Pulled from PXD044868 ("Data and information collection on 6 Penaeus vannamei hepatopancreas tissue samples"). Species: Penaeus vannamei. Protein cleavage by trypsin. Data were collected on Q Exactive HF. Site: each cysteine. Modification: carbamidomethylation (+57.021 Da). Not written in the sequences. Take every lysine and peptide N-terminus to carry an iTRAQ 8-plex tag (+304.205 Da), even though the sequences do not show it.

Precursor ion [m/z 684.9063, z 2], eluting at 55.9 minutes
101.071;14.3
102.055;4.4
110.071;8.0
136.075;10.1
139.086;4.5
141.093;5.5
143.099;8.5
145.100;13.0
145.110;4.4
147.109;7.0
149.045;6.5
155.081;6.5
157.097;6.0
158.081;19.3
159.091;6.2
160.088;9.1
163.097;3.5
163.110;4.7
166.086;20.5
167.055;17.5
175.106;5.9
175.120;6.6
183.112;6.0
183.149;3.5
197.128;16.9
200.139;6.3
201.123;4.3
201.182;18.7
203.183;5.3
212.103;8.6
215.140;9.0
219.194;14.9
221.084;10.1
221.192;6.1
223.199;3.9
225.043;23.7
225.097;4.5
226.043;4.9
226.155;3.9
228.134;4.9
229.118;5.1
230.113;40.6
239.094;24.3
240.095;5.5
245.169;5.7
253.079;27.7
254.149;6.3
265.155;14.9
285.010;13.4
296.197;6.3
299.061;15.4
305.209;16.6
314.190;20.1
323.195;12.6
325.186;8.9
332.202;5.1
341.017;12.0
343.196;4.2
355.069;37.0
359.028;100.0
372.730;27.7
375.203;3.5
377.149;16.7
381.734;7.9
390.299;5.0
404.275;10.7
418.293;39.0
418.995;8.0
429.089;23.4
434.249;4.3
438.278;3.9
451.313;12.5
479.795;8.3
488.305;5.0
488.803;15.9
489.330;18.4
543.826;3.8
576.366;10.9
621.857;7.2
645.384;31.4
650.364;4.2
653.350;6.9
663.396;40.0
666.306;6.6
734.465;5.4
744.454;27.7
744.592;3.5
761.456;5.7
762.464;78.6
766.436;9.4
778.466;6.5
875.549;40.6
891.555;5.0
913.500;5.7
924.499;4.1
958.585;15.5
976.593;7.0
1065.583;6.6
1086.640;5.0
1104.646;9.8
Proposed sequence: IASSVITQVF - 0.99
Modified residues: only the fixed ones | Mass error: +1.0 ppm | Explained intensity: 32% | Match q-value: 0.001 | Specificity: one end was not made by the enzyme
Fragment assignments:
- imm. Q, 101.071
- y1, 166.086
- y2, 265.155
- intact tag, 305.209
- internal ITQ-H2O, 325.186
- internal ITQ, 343.196
- y3-H2O, 375.203
- a1, 390.299
- b1, 418.293
- b2, 489.330
- b3, 576.366
- b4-H2O, 645.384
- b4, 663.396
- a5, 734.465
- b5-H2O, 744.454
- b5, 762.464
- b6, 875.549
- b7-H2O, 958.585
- b7, 976.593
- b8-H2O, 1086.640
- b8, 1104.646